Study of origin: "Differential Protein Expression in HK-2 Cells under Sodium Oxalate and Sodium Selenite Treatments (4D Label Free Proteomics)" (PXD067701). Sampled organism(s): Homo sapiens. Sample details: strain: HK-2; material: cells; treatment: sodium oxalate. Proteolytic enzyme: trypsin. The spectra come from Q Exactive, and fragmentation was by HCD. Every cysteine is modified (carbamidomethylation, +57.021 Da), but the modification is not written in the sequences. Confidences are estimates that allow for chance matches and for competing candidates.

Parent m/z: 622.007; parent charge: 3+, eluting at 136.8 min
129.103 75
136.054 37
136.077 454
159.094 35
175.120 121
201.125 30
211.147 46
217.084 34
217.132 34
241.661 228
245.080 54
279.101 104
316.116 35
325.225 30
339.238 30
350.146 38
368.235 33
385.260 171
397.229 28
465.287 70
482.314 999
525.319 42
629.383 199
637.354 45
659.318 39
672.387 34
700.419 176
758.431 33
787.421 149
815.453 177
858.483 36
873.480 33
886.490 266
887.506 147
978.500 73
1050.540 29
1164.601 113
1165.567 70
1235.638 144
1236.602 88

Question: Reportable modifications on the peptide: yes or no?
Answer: No reportable modification.

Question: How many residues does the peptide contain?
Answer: 15 residues long.

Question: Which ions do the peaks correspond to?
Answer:
- y1, 175.12
- y3, 385.26
- y4, 482.31
- y4^2, 241.66
- y5, 629.38
- y6, 700.42
- y7, 815.45
- y8, 978.50
- b3, 339.24
- b4, 525.32
- b5, 672.39
- b6, 787.42
- b7, 886.49
- b9, 1164.60
- b10, 1235.64
- y3-NH3, 368.24
- y4-NH3, 465.29
- PL internal, 211.15
- YD internal, 279.10
- PLW internal, 397.23
- imm. Y, 136.08
- imm. W, 159.09

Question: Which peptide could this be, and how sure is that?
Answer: KPLWFDVYDAFPPLR (99%)

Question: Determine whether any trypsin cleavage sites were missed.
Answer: Zero.

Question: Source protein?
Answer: Small ribosomal subunit protein mS23 (MRPS23, Q9Y3D9), residues 28 to 42.

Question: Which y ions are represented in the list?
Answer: y1, y3, y4, y5, y6, y7 and y8.

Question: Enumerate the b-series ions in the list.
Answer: b3, b4, b5, b6, b7, b9 and b10.